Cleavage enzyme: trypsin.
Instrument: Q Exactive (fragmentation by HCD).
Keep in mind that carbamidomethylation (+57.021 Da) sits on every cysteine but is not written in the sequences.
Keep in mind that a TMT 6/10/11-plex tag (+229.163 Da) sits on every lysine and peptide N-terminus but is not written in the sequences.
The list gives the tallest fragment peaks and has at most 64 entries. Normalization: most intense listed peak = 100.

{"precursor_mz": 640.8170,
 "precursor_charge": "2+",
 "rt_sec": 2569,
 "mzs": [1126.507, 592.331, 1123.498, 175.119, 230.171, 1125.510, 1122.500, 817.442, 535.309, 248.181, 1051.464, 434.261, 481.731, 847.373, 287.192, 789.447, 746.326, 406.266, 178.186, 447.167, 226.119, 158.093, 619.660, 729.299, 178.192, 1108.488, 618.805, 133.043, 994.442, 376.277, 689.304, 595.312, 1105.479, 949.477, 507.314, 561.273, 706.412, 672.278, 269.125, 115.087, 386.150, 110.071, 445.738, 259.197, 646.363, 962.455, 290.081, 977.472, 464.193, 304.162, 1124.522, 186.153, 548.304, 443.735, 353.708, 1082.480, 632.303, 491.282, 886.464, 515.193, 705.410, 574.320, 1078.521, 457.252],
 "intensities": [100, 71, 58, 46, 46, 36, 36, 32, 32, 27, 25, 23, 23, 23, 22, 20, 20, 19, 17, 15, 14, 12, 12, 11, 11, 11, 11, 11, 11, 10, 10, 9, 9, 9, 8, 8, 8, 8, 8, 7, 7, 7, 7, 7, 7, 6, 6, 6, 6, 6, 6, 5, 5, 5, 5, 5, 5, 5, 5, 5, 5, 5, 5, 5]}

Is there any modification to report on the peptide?
No reportable modification.

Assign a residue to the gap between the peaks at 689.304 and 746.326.
The difference is 57.022, which corresponds to glycine (G), residue mass 57.021.

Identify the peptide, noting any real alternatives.
GFTGPQCER (confidence 0.99)

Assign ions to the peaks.
592.331 [b(4)], 175.119 [y(1)], 230.171 [whole tag], 817.442 [b(6)], 535.309 [b(3)], 434.261 [b(2)], 847.373 [y(7)], 287.192 [b(1)], 789.447 [a(6)], 746.326 [y(6)], 406.266 [a(2)], 447.167 [y(3)-NH3], 158.093 [y(1)-NH3], 729.299 [y(6)-NH3], 133.043 [immonium C(cam)], 994.442 [y(8)], 689.304 [y(5)], 949.477 [a(7)], 507.314 [a(3)], 672.278 [y(5)-NH3], 386.150 [PQC internal], 259.197 [a(1)], 977.472 [b(7)], 464.193 [y(3)], 304.162 [y(2)], 632.303 [precursor-NH3++], 515.193 [PQCE internal], 574.320 [b(4)-H2O]

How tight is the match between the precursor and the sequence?
Referenced to the computed m/z of 640.8164, the error is +1.0 ppm.

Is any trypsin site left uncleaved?
No, none.

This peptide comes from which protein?
Fibrillin-1 (FBN1, P35555), residues 171 to 179; it is shared, with other genes numbering 1.

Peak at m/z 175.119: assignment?
At m/z 175.119: y(1), corresponding to the last residue (R), charge 1+.